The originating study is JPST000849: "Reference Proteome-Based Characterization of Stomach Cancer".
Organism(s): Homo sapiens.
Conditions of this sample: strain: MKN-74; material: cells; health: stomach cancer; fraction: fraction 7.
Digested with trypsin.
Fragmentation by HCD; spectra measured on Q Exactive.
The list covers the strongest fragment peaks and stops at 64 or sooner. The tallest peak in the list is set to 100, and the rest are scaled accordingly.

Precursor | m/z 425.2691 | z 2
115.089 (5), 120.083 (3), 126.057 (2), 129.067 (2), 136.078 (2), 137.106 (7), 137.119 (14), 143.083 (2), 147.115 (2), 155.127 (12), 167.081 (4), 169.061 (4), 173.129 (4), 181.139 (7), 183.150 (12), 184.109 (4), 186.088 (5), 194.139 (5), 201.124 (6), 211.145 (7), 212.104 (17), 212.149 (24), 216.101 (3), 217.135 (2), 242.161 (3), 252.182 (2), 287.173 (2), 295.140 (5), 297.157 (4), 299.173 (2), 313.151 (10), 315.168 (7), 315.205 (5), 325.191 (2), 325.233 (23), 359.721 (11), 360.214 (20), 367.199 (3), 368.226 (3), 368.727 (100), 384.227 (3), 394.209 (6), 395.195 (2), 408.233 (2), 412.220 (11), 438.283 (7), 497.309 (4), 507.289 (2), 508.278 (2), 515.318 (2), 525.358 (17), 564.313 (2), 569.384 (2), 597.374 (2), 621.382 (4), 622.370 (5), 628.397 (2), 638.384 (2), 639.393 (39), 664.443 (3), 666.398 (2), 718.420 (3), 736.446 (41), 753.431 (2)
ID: LPNTVLGK[+8.0142]
Chance of being right: 99%
PTMs: a heavy SILAC label on K8
Chemical formula: C32[13C]6H68N8[15N]2O11
Monoisotopic mass: 848.5211 Da
Mass error: +3.0 ppm
From protein: EH domain-containing protein 1 (EHD1, Q9H4M9)
Protein positions: 476-483
Taxon: Homo sapiens
Labelled peaks: 155.127 y1; 212.149 y2; 325.233 y3; 639.393 y6; 736.446 y7; 368.727 y7++; 211.145 b2; 325.191 b3; 638.384 b6; 137.119 y1-H2O; 194.139 y2-H2O; 621.382 y6-H2O; 622.370 y6-NH3; 359.721 y7-H2O++; 360.214 y7-NH3++; 507.289 b5-H2O; 508.278 b5-NH3; 183.150 a2; 173.129 internal-TV-CO; 184.109 internal-PN-CO; 201.124 internal-TV; 212.104 internal-PN; 216.101 internal-NT; 295.140 internal-PNT-H2O; 297.157 internal-NTV-H2O; 313.151 internal-PNT; 315.168 internal-NTV; 412.220 internal-PNTV